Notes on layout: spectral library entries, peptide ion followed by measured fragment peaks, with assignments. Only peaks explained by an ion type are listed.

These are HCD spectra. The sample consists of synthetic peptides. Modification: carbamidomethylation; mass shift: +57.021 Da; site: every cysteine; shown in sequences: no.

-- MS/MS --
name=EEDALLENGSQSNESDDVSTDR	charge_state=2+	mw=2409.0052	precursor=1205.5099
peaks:
175.119: 140 y(1), 290.145: 99 y(2), 391.193: 210 y(3), 427.145: 307 b(4)-H2O, 445.156: 258 b(4),
478.225: 999 y(4), 530.245: 175 a(5), 540.230: 353 b(5)-H2O, 558.240: 535 b(5), 577.294: 195 y(5),
653.314: 222 b(6)-H2O, 671.324: 409 b(6), 692.320: 181 y(6), 782.356: 125 b(7)-H2O, 800.366: 359 b(7),
807.347: 194 y(7), 894.379: 407 y(8), 914.409: 135 b(8), 918.383: 100 y(17)-NH3^2, 926.893: 193 y(17)^2,
983.435: 130 y(18)^2, 983.934: 172 y(18)^2+i, 1023.423: 211 y(9), 1058.464: 90 b(10), 1137.464: 257 y(10),
1186.521: 95 b(11), 1196.503: 257 parent-H2O^2, 1197.000: 756 parent-NH3^2, 1224.496: 503 y(11), 1352.555: 202 y(12),
1439.588: 157 y(13), 1496.609: 428 y(14), 1593.618: 98 y(15)-NH3, 1610.650: 548 y(15), 1722.671: 123 y(16)-NH3,
1739.694: 417 y(16), 1852.776: 232 y(17), 1932.794: 93 b(18)
Estimated probability: 0.99

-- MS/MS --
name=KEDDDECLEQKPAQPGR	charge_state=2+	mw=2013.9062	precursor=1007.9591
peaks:
175.119: 148 y(1), 231.061: 51 internal DD, 240.133: 137 b(2)-H2O, 258.143: 45 b(2), 297.156: 178 internal PAQ,
312.166: 185 y(3)-NH3, 329.193: 562 y(3), 355.162: 49 b(3)-H2O, 373.171: 83 b(3), 457.252: 60 y(4),
488.200: 91 b(4), 528.291: 74 y(5), 585.210: 41 b(5)-H2O, 603.222: 115 b(5), 608.311: 86 y(6)-NH3,
625.340: 999 y(6), 732.273: 52 b(6), 736.410: 41 y(7)-NH3, 753.435: 215 y(7), 864.472: 131 y(8)-NH3,
881.498: 240 y(8), 892.303: 61 b(7), 1010.534: 276 y(9), 1123.610: 199 y(10), 1134.414: 75 b(9),
1283.651: 161 y(11), 1412.699: 110 y(12), 1527.719: 66 y(13), 1642.721: 44 y(14)
Estimated probability: 0.99

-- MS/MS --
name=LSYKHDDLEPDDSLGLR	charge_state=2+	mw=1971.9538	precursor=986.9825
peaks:
136.076: 250 immonium Y, 175.118: 166 y(1), 292.165: 446 internal YK, 346.176: 124 b(3)-H2O, 368.122: 69 internal HDD,
492.282: 98 b(4), 545.341: 501 y(5), 611.328: 424 b(5)-H2O, 629.333: 69 b(5), 660.369: 300 y(6),
741.345: 676 y(13)^2, 744.365: 184 b(6), 805.386: 283 y(14)^2, 859.400: 252 b(7), 872.446: 999 y(8),
886.929: 302 y(15)^2, 930.443: 194 y(16)^2, 972.474: 164 b(8), 977.975: 596 parent-H2O^2, 1001.494: 322 y(9),
1101.517: 367 b(9), 1114.576: 402 y(10), 1229.599: 461 y(11), 1313.594: 85 b(11), 1344.631: 632 y(12),
1428.640: 117 b(12), 1481.683: 923 y(13)
Estimated probability: 0.99